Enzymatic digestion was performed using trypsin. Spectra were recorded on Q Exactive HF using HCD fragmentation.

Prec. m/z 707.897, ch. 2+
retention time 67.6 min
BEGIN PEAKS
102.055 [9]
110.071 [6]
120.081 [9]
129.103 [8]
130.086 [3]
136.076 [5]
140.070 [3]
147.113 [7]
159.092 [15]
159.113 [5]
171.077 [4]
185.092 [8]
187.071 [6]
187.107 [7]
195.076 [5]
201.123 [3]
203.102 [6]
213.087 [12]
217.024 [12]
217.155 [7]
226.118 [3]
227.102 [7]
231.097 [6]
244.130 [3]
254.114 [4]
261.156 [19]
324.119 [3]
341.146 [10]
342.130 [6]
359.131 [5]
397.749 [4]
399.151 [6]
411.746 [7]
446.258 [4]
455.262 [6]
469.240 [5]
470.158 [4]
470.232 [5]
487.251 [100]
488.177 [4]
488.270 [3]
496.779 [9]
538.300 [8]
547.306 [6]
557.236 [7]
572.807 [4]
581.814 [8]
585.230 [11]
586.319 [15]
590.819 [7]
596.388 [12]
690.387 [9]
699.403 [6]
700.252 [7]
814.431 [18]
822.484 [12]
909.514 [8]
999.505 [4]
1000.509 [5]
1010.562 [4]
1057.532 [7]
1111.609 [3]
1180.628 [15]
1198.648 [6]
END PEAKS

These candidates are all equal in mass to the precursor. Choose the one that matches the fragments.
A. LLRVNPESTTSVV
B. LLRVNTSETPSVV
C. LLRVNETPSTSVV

Candidate A. Totals of matched b and y ions: 9 for A, 4 for B and 5 for C.

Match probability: 99%
What each peak is:
102.055  imm E
217.155  y(2)
411.746  b(7)^2
446.258  b(8)-H2O^2
455.262  b(8)^2
488.270  y(5)-H2O
496.779  b(9)-H2O^2
547.306  b(10)-H2O^2
590.819  b(11)-H2O^2
596.388  b(5)
822.484  b(7)
909.514  b(8)
1010.562  b(9)
1111.609  b(10)
1180.628  b(11)-H2O
1198.648  b(11)
Likely co-fragmented peptide: ETEGWDIVPENK/2 at m/z 708.84, with y(1) 147.113, b(2) 231.097, y(2) 261.156, y(4) 487.251, y(5) 586.319, y(6) 699.403, y(7) 814.431, y(8) 1000.509, y(9) 1057.532